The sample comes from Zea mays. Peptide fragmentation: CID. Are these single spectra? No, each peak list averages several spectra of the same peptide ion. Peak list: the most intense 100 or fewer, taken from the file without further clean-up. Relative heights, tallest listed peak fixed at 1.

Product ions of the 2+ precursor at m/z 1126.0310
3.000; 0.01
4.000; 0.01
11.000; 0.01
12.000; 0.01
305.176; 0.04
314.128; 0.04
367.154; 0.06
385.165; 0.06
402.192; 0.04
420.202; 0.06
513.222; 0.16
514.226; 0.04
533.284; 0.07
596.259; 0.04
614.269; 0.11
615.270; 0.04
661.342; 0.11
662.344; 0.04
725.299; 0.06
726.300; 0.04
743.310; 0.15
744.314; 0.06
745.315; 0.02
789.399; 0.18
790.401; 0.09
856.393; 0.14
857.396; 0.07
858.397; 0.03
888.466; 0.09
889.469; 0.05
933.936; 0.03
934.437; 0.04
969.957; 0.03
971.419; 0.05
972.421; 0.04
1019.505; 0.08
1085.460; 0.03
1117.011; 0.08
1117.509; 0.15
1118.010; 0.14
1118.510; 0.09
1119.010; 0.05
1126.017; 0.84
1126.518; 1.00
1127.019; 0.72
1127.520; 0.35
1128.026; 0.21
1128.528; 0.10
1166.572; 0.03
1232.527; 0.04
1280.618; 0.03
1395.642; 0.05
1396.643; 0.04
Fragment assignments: y3 +GTK at 305.18 | y4 +D at 420.20 | y5 +L at 533.28 | y6 +Q at 661.34 | y7 +Q at 789.40 | y8 +V at 888.47 | y9 +M at 1019.51 | y10 +F at 1166.57 | y11 +N at 1280.62 | y12 +D at 1395.64 | y16^2+ at 933.94 | b3 +DPT at 314.13 | b4 +A at 385.17 | b5 +Q at 513.22 | b6 +T at 614.27 | b7 +E at 743.31 | b8 +I at 856.39 | b9 +D at 971.42 | b10 +N at 1085.46 | b11 +F at 1232.53 | y4-18 at 402.19 | b4-18 at 367.15 | b6-18 at 596.26 | b7-18 at 725.30 | precursor-18^2+ at 1117.01 | precursor-17^2+ at 1117.51 | precursor^2+ at 1126.02 | b5 isotope at 514.23 | b6 isotope at 615.27 | y6 isotope at 662.34 | b7-18 isotope at 726.30 | b7 isotope at 744.31 | b7 2nd isotope at 745.32 | y7 isotope at 790.40 | b8 isotope at 857.40 | b8 2nd isotope at 858.40 | y8 isotope at 889.47 | y16^2+ isotope at 934.44 | b9 isotope at 972.42 | precursor-17^2+ isotope at 1118.01 | precursor-17^2+ 2nd isotope at 1118.51 | precursor-17^2+ 3rd isotope at 1119.01 | precursor^2+ isotope at 1126.52 | precursor^2+ 2nd isotope at 1127.02 | precursor^2+ 3rd isotope at 1127.52 | y12 isotope at 1396.64
Leading candidate: DPTAQTEIDNFMVQQLDGTK (prob. 99%)
Explained intensity: 94%
Protein match: Enolase 2 (ENO2, P42895)
Protein positions: 83-102